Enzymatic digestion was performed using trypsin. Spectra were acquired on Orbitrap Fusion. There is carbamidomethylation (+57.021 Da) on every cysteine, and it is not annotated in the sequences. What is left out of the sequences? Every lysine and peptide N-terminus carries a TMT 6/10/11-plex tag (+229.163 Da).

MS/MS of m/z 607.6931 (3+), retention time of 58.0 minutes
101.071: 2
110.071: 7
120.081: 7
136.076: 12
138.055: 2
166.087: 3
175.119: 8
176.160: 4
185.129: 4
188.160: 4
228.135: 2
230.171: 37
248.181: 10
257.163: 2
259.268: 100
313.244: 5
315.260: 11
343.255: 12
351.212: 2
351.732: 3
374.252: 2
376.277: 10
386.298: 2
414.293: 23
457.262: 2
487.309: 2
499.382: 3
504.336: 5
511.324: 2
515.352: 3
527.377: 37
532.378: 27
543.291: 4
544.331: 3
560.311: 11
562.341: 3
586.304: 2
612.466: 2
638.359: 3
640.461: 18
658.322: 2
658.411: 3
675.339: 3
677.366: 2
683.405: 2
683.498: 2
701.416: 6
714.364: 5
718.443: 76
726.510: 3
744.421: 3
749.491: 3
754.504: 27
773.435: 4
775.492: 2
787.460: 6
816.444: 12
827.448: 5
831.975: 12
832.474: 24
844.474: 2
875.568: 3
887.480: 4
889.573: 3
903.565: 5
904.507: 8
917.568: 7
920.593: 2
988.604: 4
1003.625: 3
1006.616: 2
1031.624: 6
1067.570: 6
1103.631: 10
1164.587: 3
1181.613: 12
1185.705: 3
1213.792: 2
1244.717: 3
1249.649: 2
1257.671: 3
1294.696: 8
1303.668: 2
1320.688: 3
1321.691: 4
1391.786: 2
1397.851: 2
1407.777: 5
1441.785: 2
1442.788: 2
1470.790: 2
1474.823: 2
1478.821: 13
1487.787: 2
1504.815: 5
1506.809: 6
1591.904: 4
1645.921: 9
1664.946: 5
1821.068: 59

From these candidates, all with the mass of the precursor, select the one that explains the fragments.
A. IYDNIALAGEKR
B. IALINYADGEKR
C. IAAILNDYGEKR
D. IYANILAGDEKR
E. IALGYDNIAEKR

Final answer: B, IALINYADGEKR. Matches (b and y ions) = 7 for A, 17 for B, 8 for C, 8 for D and 8 for E.

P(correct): 99%
Peak annotations: 175.119 y1 | 532.378 y2 | 718.443 y4 | 904.507 y6 | 1067.570 y7 | 1181.613 y8 | 1294.696 y9 | 1407.777 y10 | 1478.821 y11 | 343.255 b1 | 414.293 b2 | 527.377 b3 | 640.461 b4 | 754.504 b5 | 917.568 b6 | 988.604 b7 | 1103.631 b8 | 515.352 y2-NH3 | 701.416 y4-NH3 | 351.212 y4-NH3^2 | 816.444 y5-NH3 | 887.480 y6-NH3 | 1164.587 y8-NH3 | 315.260 a1 | 386.298 a2 | 499.382 a3 | 612.466 a4 | 726.510 a5 | 889.573 a6 | 1821.068 parent | 185.129 internal AL | 228.135 internal IN | 487.309 internal EK | 544.331 internal GEK | 136.076 imm Y | 230.171 intact tag